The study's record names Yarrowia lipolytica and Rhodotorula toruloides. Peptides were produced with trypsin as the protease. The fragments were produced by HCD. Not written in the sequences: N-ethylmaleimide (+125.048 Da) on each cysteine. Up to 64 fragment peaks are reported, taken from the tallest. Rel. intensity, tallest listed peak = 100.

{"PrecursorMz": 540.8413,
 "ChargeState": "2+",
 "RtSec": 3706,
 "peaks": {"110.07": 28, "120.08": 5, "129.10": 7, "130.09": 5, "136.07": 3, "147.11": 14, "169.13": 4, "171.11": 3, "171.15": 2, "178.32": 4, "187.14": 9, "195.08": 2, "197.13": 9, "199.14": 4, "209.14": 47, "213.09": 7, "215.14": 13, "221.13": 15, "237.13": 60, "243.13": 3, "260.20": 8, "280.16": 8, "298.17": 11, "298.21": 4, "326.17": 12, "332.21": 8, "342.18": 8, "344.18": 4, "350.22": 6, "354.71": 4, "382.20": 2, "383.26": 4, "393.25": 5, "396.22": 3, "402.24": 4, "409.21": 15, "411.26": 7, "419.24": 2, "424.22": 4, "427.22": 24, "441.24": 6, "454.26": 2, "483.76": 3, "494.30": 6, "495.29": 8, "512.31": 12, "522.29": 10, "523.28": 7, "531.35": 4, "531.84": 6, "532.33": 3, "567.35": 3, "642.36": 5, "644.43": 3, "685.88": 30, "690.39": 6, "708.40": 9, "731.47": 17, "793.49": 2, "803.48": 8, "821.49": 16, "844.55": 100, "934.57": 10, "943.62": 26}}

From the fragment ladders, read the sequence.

Precursor (2+) at m/z 540.8413: neutral mass 1079.668 Da.

y series, C-terminal end first, starting from the mass of water plus a proton (19.018):
y1 147.11: +128.09 = K
y2 260.20: +113.09 = L/I
y 531.35: +271.15 = residues left unassigned
y 644.43: +113.08 = L/I
y 731.47: +87.04 = S
y 844.55: +113.08 = L/I
y 943.62: +99.07 = V
Gap between the last y ion and the whole peptide (MH+): 137.06 = H

b ladder, starting at 1.007 for a proton, read from the N-terminus:
b2 237.13: +236.12 = perhaps H + V (order unknown)
b3 350.22: +113.09 = L/I
b 708.40: +358.18 = residues left unassigned
b 821.49: +113.09 = L/I
b 934.57: +113.08 = L/I
Last b -> MH+ - H2O (whole peptide): 128.09 = K

Joining the ladders at b 708.40 and y 531.35: 158.07 = perhaps A + S, or G + T (order unknown)

What the steps support is HVLSL(158.07 Da)LLK; they leave the rest open. I and L are not distinguished.

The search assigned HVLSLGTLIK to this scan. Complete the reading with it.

158.07 = GT (calculated 158.069)
The peptide's calculated mass is 1079.670 Da.

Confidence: 99%
Peak annotations:
110.07 imm(H)
129.10 y1-H2O
130.09 y1-NH3
147.11 y1
171.11 internal LG
187.14 internal TL-CO
197.13 internal TL-H2O
209.14 a2
215.14 internal TL
237.13 b2
260.20 y2
332.21 b3-H2O
350.22 b3
354.71 b7++
402.24 b8-H2O++
419.24 b4-H2O
531.35 y5
531.84 parent-H2O++
532.33 parent-NH3++
644.43 y6
690.39 b7-H2O
708.40 b7
731.47 y7
793.49 a8
803.48 b8-H2O
821.49 b8
844.55 y8
934.57 b9
943.62 y9